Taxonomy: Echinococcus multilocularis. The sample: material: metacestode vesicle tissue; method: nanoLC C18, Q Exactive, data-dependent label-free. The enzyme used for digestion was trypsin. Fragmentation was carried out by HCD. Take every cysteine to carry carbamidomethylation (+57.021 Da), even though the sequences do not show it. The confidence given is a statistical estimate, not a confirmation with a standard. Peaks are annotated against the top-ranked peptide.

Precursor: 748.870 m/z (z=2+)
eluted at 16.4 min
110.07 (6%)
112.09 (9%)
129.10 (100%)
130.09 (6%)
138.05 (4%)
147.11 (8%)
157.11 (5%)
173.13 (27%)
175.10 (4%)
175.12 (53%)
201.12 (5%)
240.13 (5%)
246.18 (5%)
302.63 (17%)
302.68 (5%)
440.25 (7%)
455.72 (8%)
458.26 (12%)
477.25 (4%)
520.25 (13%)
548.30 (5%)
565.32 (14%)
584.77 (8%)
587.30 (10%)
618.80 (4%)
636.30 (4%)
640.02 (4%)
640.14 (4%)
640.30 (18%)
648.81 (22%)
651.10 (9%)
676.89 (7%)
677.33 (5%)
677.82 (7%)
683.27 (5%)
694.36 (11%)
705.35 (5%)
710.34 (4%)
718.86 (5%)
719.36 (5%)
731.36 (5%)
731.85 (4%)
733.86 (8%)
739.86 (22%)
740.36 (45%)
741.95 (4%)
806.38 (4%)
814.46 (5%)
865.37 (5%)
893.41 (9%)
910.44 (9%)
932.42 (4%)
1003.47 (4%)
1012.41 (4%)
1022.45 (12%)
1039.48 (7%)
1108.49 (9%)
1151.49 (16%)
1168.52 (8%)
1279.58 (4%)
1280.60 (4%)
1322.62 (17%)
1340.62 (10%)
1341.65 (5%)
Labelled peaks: 175.12 y1, 565.32 y4, 694.36 y5, 910.44 y7, 455.72 y7 2+, 1039.48 y8, 520.25 y8 2+, 1168.52 y9, 584.77 y9 2+, 648.81 y10 2+, 705.35 y11 2+, 201.12 b2, 458.26 b4, 587.30 b5, 932.42 b8, 1003.47 b9, 1322.62 b11, 157.11 y1-H2O, 477.25 y3-NH3, 548.30 y4-NH3, 677.33 y5-NH3, 806.38 y6-NH3, 893.41 y7-NH3, 1022.45 y8-NH3, 1151.49 y9-NH3, 1279.58 y10-NH3, 640.30 y10-NH3 2+, 440.25 b4-H2O, 173.13 a2, 739.86 precursor-H2O 2+, 740.36 precursor-NH3 2+, 112.09 immonium R-NH3
Likeliest peptide: SLKEESEEAYRR
Chance of being right: 0.99
Elemental formula: C62H101N19O24
Calculated monoisotopic mass: 1495.7267 Da
Matched intensity: 59%
Backbone bonds with an ion: 9 of 11
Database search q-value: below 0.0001
Protein: Large ribosomal subunit protein uL18 (EmuJ_000217700, A0A087W1E5)